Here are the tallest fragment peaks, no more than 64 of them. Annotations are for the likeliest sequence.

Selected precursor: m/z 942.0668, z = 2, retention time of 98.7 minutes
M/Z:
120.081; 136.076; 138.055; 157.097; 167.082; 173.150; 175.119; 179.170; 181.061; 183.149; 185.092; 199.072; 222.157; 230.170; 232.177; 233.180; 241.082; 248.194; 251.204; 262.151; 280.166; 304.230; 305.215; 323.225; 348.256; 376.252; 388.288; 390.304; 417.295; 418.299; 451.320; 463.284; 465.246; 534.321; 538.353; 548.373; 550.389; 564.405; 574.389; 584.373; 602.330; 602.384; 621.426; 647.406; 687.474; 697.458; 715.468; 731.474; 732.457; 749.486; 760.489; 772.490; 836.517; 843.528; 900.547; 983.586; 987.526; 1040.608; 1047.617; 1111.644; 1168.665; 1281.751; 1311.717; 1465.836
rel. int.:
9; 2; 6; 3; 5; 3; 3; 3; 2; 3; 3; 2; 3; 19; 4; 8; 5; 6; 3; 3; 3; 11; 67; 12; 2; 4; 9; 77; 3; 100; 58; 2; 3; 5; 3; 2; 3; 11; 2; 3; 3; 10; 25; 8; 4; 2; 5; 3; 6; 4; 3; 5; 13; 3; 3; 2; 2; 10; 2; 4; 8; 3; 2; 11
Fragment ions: 120.08 [immonium F], 157.10 [internal PS-28], 167.08 [internal PS-18], 185.09 [internal PS], 305.22 [tag ion], 390.30 [a1], 418.30 [b1], 451.32 [y1], 564.41 [y2], 574.39 [a3], 584.37 [b3-18], 602.38 [b3], 621.43 [y3], 687.47 [a4], 697.46 [b4-18], 715.47 [b4], 731.47 [y4-18], 732.46 [y4-17], 749.49 [y4], 772.49 [b5], 836.52 [y5], 843.53 [b6], 900.55 [b7], 983.59 [y6], 1040.61 [y7], 1047.62 [b8], 1111.64 [y8], 1168.67 [y9], 1281.75 [y10], 1465.84 [y12]
Shortlist:
* [TMTpro]-LPSLGAGFSQGLK[TMTpro] - very high, 99%
Modified residues: a TMTpro tag on the N-terminus and a TMTpro tag on K13
Molecular formula: C74[13C]14H145N17[15N]4O23
Calculated mass: 1882.1173 Da
Error: +0.9 ppm
Explained intensity: 75%
Backbone bonds with an ion: 11 of 12
Organism: Mus musculus
Measured neutral mass: 1882.119 Da
Order taken from the database: P2-S3

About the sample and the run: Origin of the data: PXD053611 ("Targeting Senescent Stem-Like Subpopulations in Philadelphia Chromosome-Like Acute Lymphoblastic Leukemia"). Source species: Mus musculus. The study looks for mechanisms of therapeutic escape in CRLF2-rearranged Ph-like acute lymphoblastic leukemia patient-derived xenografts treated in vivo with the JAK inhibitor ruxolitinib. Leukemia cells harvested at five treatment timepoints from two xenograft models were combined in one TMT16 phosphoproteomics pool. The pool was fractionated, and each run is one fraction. Recorded for this sample: run type: fraction series; material: leukemia cells from xenograft; health: CRLF2-rearranged Ph-like B-cell acute lymphoblastic leukemia; treatment: ruxolitinib in vivo; extract: TiO2 phosphopeptide enrichment; mixed channels: ruxolitinib 0, 3, 7, 28, 56 days in two xenograft models; fraction: 17. Proteins were digested with trypsin. Fragmentation was carried out by HCD, with Q Exactive HF as the instrument.